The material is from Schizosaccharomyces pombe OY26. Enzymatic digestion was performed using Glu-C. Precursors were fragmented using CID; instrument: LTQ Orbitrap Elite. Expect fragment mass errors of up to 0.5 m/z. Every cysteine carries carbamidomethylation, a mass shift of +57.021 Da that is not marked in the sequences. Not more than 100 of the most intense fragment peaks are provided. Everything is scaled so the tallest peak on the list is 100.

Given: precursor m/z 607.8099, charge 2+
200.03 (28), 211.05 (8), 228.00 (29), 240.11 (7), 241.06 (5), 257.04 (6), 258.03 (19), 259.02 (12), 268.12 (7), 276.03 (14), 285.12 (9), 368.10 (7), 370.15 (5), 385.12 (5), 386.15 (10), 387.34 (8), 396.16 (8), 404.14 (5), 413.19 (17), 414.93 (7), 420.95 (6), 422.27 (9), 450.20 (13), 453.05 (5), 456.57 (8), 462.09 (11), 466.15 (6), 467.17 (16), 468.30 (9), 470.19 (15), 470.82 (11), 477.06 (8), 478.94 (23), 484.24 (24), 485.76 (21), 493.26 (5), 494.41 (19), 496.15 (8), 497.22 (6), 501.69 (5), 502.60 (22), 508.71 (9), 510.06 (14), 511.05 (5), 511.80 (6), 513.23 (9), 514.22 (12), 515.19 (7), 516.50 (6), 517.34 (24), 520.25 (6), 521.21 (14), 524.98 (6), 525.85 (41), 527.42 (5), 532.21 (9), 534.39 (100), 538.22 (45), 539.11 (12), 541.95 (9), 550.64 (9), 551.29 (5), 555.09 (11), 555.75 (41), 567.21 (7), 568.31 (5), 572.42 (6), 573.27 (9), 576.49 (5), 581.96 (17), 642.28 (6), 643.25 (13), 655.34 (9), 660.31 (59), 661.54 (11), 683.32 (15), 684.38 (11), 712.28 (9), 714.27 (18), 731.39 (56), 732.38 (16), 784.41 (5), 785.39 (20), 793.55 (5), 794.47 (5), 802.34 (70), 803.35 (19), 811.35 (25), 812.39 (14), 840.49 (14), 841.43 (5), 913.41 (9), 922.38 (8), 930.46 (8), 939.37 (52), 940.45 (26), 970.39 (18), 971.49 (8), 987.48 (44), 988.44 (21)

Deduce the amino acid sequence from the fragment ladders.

Taking the precursor at m/z 607.8099 with its charge of 2+, we get a neutral mass of 1213.605 Da.

y-ion series, C-terminus onward, starting at 19.018 (water plus a proton):
y2 276.03: +257.01 = a gap (could be A + W, or C(+57.02) + P, or E + K/Q, or R + T, in either order)
y3 404.14: +128.11 = K/Q
y4 532.21: +128.07 = K/Q
y5 660.31: +128.10 = K/Q
y6 731.39: +71.08 = A
y7 802.34: +70.95 = A
y8 930.46: +128.12 = K/Q
y9 987.48: +57.02 = G
Gap from the last y ion to MH+: 227.13 = a gap (could be A + R, or K/Q + V, or L/I + N, in either order)

With a proton (1.007) as the starting point, the b ladder from the N-terminus reads:
b2 228.00: +226.99 = a gap (could be A + R, or K/Q + V, or L/I + N, in either order)
b3 285.12: +57.12 = G
b4 413.19: +128.07 = K/Q
b5 484.24: +71.05 = A
b7 683.32: +199.08 = a gap (could be A + K/Q, in either order)
b8 811.35: +128.03 = K/Q
b9 939.37: +128.02 = K/Q
Subtract the last b ion from the whole peptide (MH+, less water): 257.23 = a gap (could be A + W, or C(+57.02) + P, or E + K/Q, or R + T, in either order)

Sequence with mass gaps: <gap 226.99>G(K/Q)AA(K/Q)(K/Q)(K/Q)<gap 257.01>.

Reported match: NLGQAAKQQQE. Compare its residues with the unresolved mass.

NL weighs 227.127, for the gap of 226.99.
QE weighs 257.101, for the gap of 257.01.
The peptide's calculated mass is 1213.605 Da.

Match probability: 0.99
Explained peaks: 200.03 a2 | 211.05 b2-NH3 | 228.00 b2 | 268.12 b3-NH3 | 276.03 y2 | 285.12 b3 | 385.12 a4 | 386.15 y3-H2O | 396.16 b4-NH3 | 404.14 y3 | 413.19 b4 | 467.17 b5-NH3 | 484.24 b5 | 494.41 y9^2+ | 514.22 y4-H2O | 532.21 y4 | 534.39 b10^2+ | 538.22 b6-NH3 | 539.11 b6-NH3 iso1 | 642.28 y5-H2O | 643.25 y5-NH3 | 660.31 y5 | 683.32 b7 | 731.39 y6 | 732.38 y6 iso1 | 784.41 y7-H2O | 785.39 y7-NH3 | 802.34 y7 | 803.35 y7 iso1 | 811.35 b8 | 812.39 b8 iso1 | 913.41 y8-NH3 | 922.38 b9-NH3 | 930.46 y8 | 939.37 b9 | 940.45 b9 iso1 | 987.48 y9 | 988.44 y9 iso1